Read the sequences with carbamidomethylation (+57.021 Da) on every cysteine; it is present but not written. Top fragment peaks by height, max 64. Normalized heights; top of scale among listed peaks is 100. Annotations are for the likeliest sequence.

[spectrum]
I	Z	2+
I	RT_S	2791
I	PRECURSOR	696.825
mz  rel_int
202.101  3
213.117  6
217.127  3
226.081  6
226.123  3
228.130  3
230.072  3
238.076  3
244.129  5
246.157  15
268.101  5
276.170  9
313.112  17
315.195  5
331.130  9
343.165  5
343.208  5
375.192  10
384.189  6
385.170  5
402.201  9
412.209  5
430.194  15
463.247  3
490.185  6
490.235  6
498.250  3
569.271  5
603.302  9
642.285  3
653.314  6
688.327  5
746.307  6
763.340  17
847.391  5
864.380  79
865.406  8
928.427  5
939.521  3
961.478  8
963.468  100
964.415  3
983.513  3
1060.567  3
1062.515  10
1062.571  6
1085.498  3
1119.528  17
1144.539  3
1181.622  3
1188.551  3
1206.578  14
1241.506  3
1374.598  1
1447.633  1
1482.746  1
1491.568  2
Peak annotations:
963.468	y8
864.380	y7
313.112	b4-18
1119.528	y10
763.340	y6
246.157	y2
430.194	b5
1206.578	y11
1062.515	y9
375.192	y3
603.302	y5
331.130	b4
402.201	a5
490.235	y4
746.307	y6-17
244.129	int. SGV
1188.551	y11-18
Peptide matches: {"DASGVVTCLDEAR": "secure"}
Mods: only the fixed ones; Theoretical neutral mass: 1391.6351 Da; Measured neutral mass: 1391.635 Da

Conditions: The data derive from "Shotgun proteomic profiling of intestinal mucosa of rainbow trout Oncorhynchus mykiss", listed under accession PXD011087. Sample organism: Oncorhynchus mykiss. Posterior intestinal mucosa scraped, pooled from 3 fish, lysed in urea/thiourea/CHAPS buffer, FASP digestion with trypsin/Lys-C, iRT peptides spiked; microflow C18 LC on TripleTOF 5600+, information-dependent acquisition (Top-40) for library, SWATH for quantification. Digested with trypsin. Data acquired on TripleTOF 5600.